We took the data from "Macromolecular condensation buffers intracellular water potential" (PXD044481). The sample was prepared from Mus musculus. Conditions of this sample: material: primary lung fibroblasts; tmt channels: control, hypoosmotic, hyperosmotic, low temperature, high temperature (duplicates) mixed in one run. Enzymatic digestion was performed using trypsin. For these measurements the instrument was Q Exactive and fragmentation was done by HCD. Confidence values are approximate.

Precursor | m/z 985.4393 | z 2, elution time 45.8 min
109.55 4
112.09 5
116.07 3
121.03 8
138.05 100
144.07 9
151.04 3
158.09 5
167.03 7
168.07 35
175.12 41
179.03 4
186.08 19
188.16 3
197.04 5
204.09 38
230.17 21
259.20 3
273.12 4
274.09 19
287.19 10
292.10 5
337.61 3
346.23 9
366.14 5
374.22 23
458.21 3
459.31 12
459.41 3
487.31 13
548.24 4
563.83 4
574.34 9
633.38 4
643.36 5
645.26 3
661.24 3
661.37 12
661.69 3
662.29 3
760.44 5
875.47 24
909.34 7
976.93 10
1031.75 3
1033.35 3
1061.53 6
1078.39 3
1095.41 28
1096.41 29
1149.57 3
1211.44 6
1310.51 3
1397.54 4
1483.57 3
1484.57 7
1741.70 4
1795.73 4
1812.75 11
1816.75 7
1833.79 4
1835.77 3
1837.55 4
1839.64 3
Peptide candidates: {"[+229.1629]-GSISSVDGESC[+57.0215]NGSNDR": "99%"}
Molecular formula: C72[13C]4H125N24[15N]O34S; Calculated monoisotopic mass: 1968.8646 Da; Precursor mass error: -0.3 ppm; Explained intensity: 45%; Species: Mus musculus; Precursor neutral mass: 1968.864 Da; Residues the ladder does not order: G8-E9, S10-C11, G13-D16
Fragment annotation: y1 = 175.12; y5 = 548.24; y6 = 662.29; y8 = 909.34; y10 = 1095.41; y14 = 1483.57; b1 = 287.19; b2 = 374.22; b3 = 487.31; b4 = 574.34; b5 = 661.37; b6 = 760.44; b7 = 875.47; b9 = 1061.53; y1-NH3 = 158.09; y2-NH3 = 273.12; y6-NH3 = 645.26; y10-NH3 = 1078.39; b5-H2O = 643.36; a1 = 259.20; a2 = 346.23; a3 = 459.31; a5 = 633.38; immonium R-NH3 = 112.09; tag ion = 230.17; y10 M+1 = 1096.41